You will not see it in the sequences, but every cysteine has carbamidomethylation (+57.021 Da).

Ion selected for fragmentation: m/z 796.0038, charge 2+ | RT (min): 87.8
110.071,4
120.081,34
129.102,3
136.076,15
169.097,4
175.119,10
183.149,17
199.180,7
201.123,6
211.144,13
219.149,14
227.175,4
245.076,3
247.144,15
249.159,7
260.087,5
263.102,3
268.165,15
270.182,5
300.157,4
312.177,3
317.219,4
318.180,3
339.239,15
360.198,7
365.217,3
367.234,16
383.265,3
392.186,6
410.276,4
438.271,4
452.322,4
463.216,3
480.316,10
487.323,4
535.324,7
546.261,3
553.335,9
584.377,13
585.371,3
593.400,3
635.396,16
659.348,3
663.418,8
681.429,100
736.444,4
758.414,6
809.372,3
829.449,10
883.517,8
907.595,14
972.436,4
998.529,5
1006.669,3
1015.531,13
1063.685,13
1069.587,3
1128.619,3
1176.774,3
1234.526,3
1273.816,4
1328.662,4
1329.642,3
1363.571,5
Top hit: VFAPLGVLLPPGLGLK - 50%; or VFAPLGVLLPPGIGLK - 50%
I/L variants: identical fragment masses.
Ions assigned for the first candidate: 317.219 -> y3+; 487.323 -> y5+; 584.377 -> y6+; 681.429 -> y7+; 907.595 -> y9+; 1006.669 -> y10+; 1063.685 -> y11+; 1176.774 -> y12+; 1273.816 -> y13+; 247.144 -> b2+; 318.180 -> b3+; 129.102 -> y1-H2O+; 219.149 -> a2+; 169.097 -> internal AP; 183.149 -> internal PL-CO; 199.180 -> internal LL-CO; 211.144 -> internal PL; 227.175 -> internal LL; 268.165 -> internal PLG; 270.182 -> internal LGV; 365.217 -> internal LPPG; 367.234 -> internal PLGV; 383.265 -> internal LGVL; 438.271 -> internal PGLGL; 480.316 -> internal PLGVL; 535.324 -> internal PPGLGL; 593.400 -> internal PLGVLL; 120.081 -> Imm-F

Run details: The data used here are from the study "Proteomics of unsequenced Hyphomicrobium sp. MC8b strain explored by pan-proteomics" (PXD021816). organism=Hyphomicrobium sp. MC8b. The sample: strain: MC8b; material: cells; medium: mineral minimal medium; time: exponential phase; genome: PRJEB40967. Digestion was done with trypsin. Recorded on Q Exactive HF.